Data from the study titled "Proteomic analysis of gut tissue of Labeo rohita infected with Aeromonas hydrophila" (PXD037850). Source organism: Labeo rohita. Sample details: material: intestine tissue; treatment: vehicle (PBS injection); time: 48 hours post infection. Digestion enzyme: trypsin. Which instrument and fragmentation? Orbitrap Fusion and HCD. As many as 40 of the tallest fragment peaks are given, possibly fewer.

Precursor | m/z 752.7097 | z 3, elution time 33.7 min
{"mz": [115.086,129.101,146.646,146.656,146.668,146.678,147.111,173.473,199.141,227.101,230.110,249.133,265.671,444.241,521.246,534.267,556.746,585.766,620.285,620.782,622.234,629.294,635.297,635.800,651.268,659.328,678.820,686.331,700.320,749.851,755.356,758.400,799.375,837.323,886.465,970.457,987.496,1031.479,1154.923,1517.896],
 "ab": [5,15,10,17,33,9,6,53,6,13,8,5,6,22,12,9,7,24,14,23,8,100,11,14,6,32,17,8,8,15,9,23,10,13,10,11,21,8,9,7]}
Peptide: KRPEEDGSAAEVTQVGSAPAEK
ID confidence: fairly high, 90%
Mods: none
Molecular formula: C93H154N28O37
Theoretical neutral mass: 2255.1030 Da
Explained intensity: 39%
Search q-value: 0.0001
Precursor neutral mass: 2255.107 Da
Ion assignments: y1-18 129.10 | y1 147.11 | internal SAA 230.11 | y5-18^2 249.13 | y4 444.24 | b10^2 521.25 | b11^2 585.77 | b12^2 635.30 | b12^2+i 635.80 | y7 659.33 | b14^2 749.85 | b6 755.36 | y8 758.40 | b15^2 799.38 | y9 886.47 | b9 970.46 | y10 987.50